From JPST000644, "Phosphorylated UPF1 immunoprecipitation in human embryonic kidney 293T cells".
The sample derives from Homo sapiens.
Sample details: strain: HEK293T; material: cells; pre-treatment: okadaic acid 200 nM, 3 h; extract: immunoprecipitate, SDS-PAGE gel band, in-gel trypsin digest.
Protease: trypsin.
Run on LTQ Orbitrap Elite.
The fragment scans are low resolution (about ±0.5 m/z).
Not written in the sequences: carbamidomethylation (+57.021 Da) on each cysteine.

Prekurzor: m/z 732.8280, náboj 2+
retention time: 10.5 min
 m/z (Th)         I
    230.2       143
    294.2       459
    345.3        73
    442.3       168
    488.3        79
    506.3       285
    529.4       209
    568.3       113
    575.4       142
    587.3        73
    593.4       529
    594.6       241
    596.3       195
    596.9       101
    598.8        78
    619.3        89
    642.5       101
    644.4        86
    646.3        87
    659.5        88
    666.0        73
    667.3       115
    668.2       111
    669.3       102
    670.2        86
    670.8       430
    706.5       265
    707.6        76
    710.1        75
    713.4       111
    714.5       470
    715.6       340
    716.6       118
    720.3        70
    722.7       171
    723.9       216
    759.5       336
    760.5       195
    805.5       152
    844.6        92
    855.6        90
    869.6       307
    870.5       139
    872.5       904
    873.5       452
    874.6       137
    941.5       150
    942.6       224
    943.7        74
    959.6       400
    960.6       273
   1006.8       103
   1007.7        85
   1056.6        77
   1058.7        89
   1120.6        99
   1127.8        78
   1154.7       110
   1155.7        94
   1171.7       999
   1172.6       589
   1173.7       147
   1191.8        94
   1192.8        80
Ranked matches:
* ICANHYISPDM(ox)K - very high
Mods: oxidation on M11; Chemical formula: C62H97N17O20S2; Monoisotopic mass: 1463.6537 Da; Mass error: -8.4 ppm; Share of listed intensity explained: 65%; Bonds covered: 8 of 11; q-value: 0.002; Source protein: E3 SUMO-protein ligase RanBP2 (RANBP2, P49792); Residues: 1242-1253; Taxon: Homo sapiens; Order not shown by the fragments: I1-C2, N4-H5, M11-K12
Marked peaks:
m/z 1171.7: b10
m/z 872.5: b7
m/z 1172.6: b10 isotope
m/z 593.4: y5
m/z 294.2: y2
m/z 873.5: b7 isotope
m/z 959.6: b8
m/z 759.5: b6
m/z 869.6: y7
m/z 506.3: y4
m/z 960.6: b8 isotope
m/z 706.5: y6
m/z 594.6: y5 isotope
m/z 942.6: b8-NH3
m/z 723.9: prec-H2O^2
m/z 760.5: b6 isotope
m/z 596.3: b5
m/z 442.3: b4-NH3
m/z 941.5: b8-H2O
m/z 575.4: y5-H2O
m/z 870.5: y7 isotope
m/z 568.3: a5
m/z 1120.6: y9
m/z 1191.8: y10
m/z 855.6: b7-NH3
m/z 1192.8: y10 isotope
m/z 488.3: y4-H2O
m/z 1056.6: b9
m/z 707.6: y6 isotope
m/z 943.7: b8-NH3 isotope
m/z 345.3: b3